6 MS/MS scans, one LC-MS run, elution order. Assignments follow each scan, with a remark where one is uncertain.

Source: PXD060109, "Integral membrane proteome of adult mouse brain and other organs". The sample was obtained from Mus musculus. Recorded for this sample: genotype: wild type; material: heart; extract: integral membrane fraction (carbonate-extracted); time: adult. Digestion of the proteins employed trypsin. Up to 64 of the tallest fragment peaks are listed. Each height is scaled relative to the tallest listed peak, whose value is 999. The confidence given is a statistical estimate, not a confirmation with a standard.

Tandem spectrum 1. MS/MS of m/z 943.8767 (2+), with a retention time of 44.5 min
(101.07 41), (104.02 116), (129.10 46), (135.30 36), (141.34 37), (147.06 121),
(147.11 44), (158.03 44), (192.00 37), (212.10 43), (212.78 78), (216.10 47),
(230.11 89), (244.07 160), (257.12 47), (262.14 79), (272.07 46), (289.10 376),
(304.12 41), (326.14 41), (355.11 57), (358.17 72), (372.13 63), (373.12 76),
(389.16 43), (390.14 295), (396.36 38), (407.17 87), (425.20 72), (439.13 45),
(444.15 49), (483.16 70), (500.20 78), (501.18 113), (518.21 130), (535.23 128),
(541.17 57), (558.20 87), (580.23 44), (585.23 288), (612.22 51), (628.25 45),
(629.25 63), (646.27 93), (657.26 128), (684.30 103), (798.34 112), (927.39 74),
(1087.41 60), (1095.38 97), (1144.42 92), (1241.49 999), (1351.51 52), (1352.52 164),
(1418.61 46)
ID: C(pam)NTQQPGC(cam)ENVC(cam)YDK
Match confidence: 75%
Alternative assignments: none in contention
Measured neutral mass: 1885.739 Da
Peaks accounted for: 101.07 [Q immonium], 129.10 [y1-18], 147.06 [a1], 147.11 [y1], 212.10 [int. TQ-18], 216.10 [int. NT], 230.11 [int. TQ], 257.12 [int. QQ], 262.14 [y2], 272.07 [b2-17], 289.10 [b2], 358.17 [int. TQQ], 372.13 [b3-18], 373.12 [b3-17], 390.14 [b3], 425.20 [y3], 444.15 [int. PGC(cam)E], 500.20 [b4-18], 501.18 [b4-17], 518.21 [b4], 558.20 [int. PGC(cam)EN], 585.23 [y4], 628.25 [b5-18], 646.27 [b5], 657.26 [int. PGC(cam)ENV], 684.30 [y5], 798.34 [y6], 927.39 [y7], 1087.41 [y8], 1144.42 [y9], 1241.49 [y10], 1351.51 [y11-18], 1352.52 [y11-17]

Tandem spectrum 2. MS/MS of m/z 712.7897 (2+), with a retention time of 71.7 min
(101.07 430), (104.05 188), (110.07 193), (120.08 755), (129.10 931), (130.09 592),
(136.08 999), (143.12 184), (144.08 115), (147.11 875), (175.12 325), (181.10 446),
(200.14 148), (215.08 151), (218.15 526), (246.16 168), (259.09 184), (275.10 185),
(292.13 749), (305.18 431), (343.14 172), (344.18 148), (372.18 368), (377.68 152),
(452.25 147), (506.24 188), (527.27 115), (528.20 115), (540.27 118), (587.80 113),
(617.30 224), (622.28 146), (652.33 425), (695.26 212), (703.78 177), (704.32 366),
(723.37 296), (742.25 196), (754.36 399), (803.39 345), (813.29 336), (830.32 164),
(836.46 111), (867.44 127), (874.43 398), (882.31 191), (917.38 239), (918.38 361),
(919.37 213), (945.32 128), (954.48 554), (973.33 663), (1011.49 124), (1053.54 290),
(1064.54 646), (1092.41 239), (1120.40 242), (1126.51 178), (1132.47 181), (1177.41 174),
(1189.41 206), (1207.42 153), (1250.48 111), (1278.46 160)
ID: YQVDPDAC(cam)FSAK plus an aluminium ion in place of three protons (+23.958 Da), site not determined
Match confidence: 90%
Alternative assignments: none in contention
Source protein: Non-selective voltage-gated ion channel VDAC1 (Vdac1, Q60932); Measured neutral mass: 1423.565 Da
Peaks accounted for: 101.07 [Q immonium], 120.08 [F immonium], 129.10 [y1-18], 130.09 [y1-17], 136.08 [Y immonium], 147.11 [y1], 200.14 [y2-18], 218.15 [y2], 275.10 [b2-17], 292.13 [b2], 305.18 [y3], 452.25 [y4], 742.25 [b6], 813.29 [b7], 973.33 [b8], 1120.40 [b9], 1189.41 [b10-18], 1207.42 [b10], 1278.46 [b11]

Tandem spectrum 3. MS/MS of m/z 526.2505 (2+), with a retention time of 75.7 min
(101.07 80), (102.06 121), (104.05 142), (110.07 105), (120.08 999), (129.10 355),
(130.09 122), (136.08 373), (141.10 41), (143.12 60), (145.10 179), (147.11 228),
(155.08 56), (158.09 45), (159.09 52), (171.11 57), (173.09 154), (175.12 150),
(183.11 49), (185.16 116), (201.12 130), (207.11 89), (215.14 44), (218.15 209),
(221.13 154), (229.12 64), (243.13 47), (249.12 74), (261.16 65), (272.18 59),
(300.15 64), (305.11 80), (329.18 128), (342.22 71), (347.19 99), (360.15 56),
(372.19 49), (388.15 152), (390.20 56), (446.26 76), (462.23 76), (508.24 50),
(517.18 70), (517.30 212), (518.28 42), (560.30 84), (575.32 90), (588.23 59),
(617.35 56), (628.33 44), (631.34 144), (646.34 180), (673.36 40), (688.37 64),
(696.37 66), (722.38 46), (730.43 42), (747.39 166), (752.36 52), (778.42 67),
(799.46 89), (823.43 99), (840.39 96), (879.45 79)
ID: (fo)-EFTEAVEAK
Match confidence: 90%
Alternative assignments: none in contention
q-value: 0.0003; Measured neutral mass: 1050.486 Da; Order not fixed by the main ion series: E1-F2
Peaks accounted for: 102.06 [E immonium], 120.08 [F immonium], 129.10 [y1-18], 130.09 [y1-17], 147.11 [y1], 201.12 [y2-17], 218.15 [y2], 300.15 [int. EAV], 305.11 [b2], 329.18 [y3-18], 347.19 [y3], 388.15 [b3-18], 446.26 [y4], 517.30 [y5], 588.23 [b5-18], 628.33 [y6-18], 646.34 [y6], 747.39 [y7]

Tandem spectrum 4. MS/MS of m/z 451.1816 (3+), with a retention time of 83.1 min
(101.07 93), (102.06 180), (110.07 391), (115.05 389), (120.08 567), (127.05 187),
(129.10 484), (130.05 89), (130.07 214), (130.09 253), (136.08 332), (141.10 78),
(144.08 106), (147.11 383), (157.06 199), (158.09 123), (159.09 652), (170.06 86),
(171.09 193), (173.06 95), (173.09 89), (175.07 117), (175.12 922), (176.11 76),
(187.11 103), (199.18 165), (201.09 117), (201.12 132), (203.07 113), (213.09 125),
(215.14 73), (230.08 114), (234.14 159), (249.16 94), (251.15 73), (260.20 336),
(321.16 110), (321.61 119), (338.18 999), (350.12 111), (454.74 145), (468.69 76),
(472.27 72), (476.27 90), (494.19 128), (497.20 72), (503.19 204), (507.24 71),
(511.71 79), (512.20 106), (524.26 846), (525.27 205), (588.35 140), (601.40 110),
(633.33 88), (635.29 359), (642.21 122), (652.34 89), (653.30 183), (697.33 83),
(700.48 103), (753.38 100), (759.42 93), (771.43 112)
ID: GGDVSVC(cam)EWYR, carrying an aluminium ion in place of three protons (+23.958 Da) at an undetermined site
Match confidence: 90%
Alternative assignments: none in contention
Source protein: Cytochrome c oxidase subunit 6B1 (Cox6b1, P56391); Measured neutral mass: 1350.523 Da
Peaks accounted for: 115.05 [b2], 136.08 [Y immonium], 158.09 [y1-17], 159.09 [W immonium], 175.12 [y1], 230.08 [b3], 321.16 [y2-17], 338.18 [y2], 468.69 [y6^2+], 503.19 [y7-18^2+], 507.24 [y3-17], 512.20 [y7^2+], 524.26 [y3]

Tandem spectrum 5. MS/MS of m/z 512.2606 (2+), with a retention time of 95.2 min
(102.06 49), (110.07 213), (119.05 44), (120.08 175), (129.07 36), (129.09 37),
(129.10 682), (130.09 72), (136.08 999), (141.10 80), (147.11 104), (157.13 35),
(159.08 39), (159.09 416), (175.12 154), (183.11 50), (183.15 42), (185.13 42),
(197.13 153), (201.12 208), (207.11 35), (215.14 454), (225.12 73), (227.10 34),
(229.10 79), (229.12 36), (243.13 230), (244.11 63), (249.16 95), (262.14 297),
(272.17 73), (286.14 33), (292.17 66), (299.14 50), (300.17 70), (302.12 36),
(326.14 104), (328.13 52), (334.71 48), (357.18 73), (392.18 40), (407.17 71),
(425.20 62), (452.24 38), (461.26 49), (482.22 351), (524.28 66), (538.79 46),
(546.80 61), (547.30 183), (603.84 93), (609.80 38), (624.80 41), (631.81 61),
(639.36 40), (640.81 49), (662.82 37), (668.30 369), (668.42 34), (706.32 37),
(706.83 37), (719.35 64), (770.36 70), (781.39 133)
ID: ELLWGYKD
Match confidence: 99%
Alternative assignments: none in contention
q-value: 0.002; Measured neutral mass: 1022.507 Da; Order not fixed by the main ion series: E1-L2, K7-D8
Peaks accounted for: 102.06 [a1], 136.08 [Y immonium], 159.09 [W immonium], 215.14 [a2], 225.12 [b2-18], 243.13 [b2], 244.11 [int. WG], 262.14 [y2], 272.17 [int. LW-28], 292.17 [int. YK], 300.17 [int. LW], 326.14 [y5-17^2+], 407.17 [int. WGY], 425.20 [y3], 482.22 [y4], 524.28 [b4-18], 668.30 [y5], 781.39 [y6]

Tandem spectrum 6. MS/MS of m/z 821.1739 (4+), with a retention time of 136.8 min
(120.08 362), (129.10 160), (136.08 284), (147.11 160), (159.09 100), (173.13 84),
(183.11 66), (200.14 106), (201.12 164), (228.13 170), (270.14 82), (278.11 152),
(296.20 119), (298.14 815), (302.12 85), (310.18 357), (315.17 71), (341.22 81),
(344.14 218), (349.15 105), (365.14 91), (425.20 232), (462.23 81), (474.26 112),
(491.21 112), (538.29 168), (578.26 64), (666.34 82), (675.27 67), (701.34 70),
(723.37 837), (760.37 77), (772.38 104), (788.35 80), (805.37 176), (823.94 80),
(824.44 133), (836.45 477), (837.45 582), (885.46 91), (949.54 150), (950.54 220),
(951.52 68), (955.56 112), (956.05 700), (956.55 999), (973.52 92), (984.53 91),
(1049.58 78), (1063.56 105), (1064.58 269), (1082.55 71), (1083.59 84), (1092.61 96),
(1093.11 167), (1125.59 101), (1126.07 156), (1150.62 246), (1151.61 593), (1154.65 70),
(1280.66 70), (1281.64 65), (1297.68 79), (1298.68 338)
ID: VTIAQGYDALSSMANISGYK(cam)AVVLAANHFGR
Match confidence: 35%
Alternative assignments: none in contention
Measured neutral mass: 3280.666 Da
Peaks accounted for: 120.08 [F immonium], 136.08 [Y immonium], 173.13 [a2], 183.11 [b2-18], 201.12 [b2], 296.20 [b3-18], 701.34 [y6], 772.38 [y7], 823.94 [y15^2+], 824.44 [y15^2+ isotope], 885.46 [y8], 984.53 [y9], 1083.59 [y10], 1125.59 [y21^2+], 1154.65 [y11]